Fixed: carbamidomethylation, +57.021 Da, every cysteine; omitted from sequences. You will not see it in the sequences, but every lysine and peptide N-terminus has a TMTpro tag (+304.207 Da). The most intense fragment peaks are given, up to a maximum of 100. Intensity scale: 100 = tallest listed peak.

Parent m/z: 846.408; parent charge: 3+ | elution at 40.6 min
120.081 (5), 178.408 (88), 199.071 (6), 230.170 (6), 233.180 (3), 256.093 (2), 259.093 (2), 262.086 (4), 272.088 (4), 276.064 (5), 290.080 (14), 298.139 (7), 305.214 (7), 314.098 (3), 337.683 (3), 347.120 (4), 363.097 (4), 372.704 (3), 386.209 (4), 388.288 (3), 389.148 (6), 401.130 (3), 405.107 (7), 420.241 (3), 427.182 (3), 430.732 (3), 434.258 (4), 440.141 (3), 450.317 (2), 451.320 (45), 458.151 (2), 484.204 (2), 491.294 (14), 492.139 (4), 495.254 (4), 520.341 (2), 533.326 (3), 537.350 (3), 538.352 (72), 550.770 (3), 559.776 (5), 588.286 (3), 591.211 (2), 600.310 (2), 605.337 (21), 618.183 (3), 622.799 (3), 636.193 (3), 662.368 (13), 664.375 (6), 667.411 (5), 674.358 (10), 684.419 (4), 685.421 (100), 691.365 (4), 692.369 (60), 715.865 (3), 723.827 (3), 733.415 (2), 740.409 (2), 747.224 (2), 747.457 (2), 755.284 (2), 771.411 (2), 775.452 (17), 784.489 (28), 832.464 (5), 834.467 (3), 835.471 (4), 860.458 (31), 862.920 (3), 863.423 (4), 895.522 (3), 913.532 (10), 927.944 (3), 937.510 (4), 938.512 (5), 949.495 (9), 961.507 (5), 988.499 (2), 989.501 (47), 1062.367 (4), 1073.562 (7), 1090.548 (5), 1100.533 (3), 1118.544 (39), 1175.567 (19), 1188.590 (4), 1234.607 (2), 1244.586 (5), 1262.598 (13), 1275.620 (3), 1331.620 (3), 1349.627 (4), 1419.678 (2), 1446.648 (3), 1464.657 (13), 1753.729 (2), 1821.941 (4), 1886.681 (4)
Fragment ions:
m/z 451.320: y1
m/z 538.352: y2
m/z 685.421: y3
m/z 784.489: y4
m/z 913.532: y5
m/z 1073.562: y6
m/z 1188.590: y7
m/z 1275.620: y8
m/z 1419.678: y10
m/z 491.294: b1
m/z 605.337: b2
m/z 692.369: b3
m/z 860.458: b5
m/z 989.501: b6
m/z 1118.544: b7
m/z 1175.567: b8
m/z 1262.598: b9
m/z 1349.627: b10
m/z 1464.657: b11
m/z 1753.729: b13
m/z 520.341: y2-H2O
m/z 667.411: y3-H2O
m/z 895.522: y5-H2O
m/z 674.358: b3-H2O
m/z 771.411: b4-H2O
m/z 1100.533: b7-H2O
m/z 1244.586: b9-H2O
m/z 1331.620: b10-H2O
m/z 1446.648: b11-H2O
m/z 664.375: a3
m/z 832.464: a5
m/z 961.507: a6
m/z 1090.548: a7
m/z 1234.607: a9
m/z 259.093: internal EE
m/z 262.086: internal CE-CO
m/z 276.064: internal DC
m/z 290.080: internal CE
m/z 298.139: internal PAE
m/z 347.120: internal GSSD
m/z 363.097: internal SDC
m/z 389.148: internal CEV
m/z 405.107: internal DCE
m/z 427.182: internal PAEE
m/z 484.204: internal PAEEG
m/z 492.139: internal SDCE
m/z 120.081: immonium F
m/z 305.214: cleaved tag
Proposed peptide: WNSPAEEGSSDCEVFSK (0.99)
Mods: only the fixed ones | Molecular formula: C97[13C]14H167N23[15N]4O38S | Monoisotopic mass: 2536.2037 Da | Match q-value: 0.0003 | Protein: Heat shock 70 kDa protein 4 (HSPA4, P34932) | Location: 406-422 | Protein's organism: Homo sapiens | Measured neutral mass: 2536.202 Da

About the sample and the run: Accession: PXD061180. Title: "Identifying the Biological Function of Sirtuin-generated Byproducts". The sample comes from Homo sapiens. Protease: trypsin. The mass spectrometer used was Orbitrap Fusion Lumos, with HCD as the fragmentation method.